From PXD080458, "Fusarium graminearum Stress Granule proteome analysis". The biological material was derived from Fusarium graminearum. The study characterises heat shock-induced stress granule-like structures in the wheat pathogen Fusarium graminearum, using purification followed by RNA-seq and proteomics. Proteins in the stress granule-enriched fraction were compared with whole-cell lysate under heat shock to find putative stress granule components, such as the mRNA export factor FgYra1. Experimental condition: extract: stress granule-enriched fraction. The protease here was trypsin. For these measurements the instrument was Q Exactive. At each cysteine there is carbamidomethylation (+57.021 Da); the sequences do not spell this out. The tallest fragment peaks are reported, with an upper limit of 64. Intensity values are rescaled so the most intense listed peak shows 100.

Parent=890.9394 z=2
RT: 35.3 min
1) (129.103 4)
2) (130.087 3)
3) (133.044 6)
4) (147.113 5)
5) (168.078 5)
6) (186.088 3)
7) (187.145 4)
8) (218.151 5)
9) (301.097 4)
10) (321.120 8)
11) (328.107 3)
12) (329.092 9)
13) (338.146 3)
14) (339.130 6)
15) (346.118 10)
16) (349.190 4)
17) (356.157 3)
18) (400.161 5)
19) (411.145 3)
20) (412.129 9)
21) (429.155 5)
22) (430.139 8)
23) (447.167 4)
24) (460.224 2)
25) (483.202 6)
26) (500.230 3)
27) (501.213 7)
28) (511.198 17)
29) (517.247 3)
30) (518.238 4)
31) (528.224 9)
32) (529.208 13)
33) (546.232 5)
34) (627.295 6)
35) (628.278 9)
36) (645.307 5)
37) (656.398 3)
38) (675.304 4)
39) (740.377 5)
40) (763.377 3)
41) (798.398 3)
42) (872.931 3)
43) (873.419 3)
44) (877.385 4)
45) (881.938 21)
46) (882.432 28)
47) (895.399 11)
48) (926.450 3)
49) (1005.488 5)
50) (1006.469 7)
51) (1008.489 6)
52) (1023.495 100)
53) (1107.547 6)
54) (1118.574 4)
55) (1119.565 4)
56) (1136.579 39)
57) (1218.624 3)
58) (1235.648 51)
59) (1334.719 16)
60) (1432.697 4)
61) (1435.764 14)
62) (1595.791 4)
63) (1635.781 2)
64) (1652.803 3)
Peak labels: y1 at 147.113, y2 at 218.151, y3 at 349.190, y6 at 763.377, y7 at 926.450, y8 at 1023.495, y9 at 1136.579, y10 at 1235.648, y11 at 1334.719, y12 at 1435.764, y13 at 1595.791, y13++ at 798.398, y14 at 1652.803, b2 at 186.088, b3 at 346.118, b4 at 447.167, b5 at 546.232, b6 at 645.307, b12 at 1432.697, y1-H2O at 129.103, y1-NH3 at 130.087, y4-H2O at 460.224, y8-H2O at 1005.488, y8-NH3 at 1006.469, y9-H2O at 1118.574, y9-NH3 at 1119.565, y10-NH3 at 1218.624, y14-NH3 at 1635.781, b2-H2O at 168.078, b3-H2O at 328.107, b3-NH3 at 329.092, b4-H2O at 429.155, b4-NH3 at 430.139, b5-H2O at 528.224, b5-NH3 at 529.208, b6-H2O at 627.295, b6-NH3 at 628.278, b7-H2O at 740.377, a5 at 518.238, prec-H2O++ at 881.938, prec-NH3++ at 882.432, Imm-C(cam) at 133.044
Assignment: QGCTVVIPYREEMAK
Conf.: firm, 99%
Not ruled out: none
Chemical formula: C76H125N21O24S2 | Monoisotopic mass: 1779.8648 Da | Precursor error: -0.3 ppm | Intensity explained: 79% | Bonds covered: 12 of 14 | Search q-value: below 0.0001 | Taxon: Gibberella zeae | Neutral mass: 1779.864 Da